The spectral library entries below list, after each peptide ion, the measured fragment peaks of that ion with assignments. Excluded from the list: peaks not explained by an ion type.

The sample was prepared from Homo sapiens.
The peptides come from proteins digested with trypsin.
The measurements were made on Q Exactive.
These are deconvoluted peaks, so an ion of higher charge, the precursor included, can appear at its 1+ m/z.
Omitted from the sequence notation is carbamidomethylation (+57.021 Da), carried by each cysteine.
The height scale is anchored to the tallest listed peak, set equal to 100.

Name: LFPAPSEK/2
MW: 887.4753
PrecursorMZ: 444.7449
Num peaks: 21
70.066 32 Imm-P
84.045 4 Imm-E-H2O
86.097 89 Imm-L/I
102.055 3 Imm-E
120.081 93 Imm-F
129.103 5 y1-H2O
141.102 14 PA-CO internal
147.113 3 y1
169.097 25 PA internal
233.164 83 a2
261.159 10 b2
276.155 3 y2
296.124 3 PSE-H2O internal
314.134 4 PSE internal
353.181 3 PAPS internal
442.229 7 y4-H2O
460.240 70 y4
482.225 2 PAPSE internal
513.267 2 y5-H2O
531.278 11 y5
628.331 100 y6
Assignment confidence: high, 99%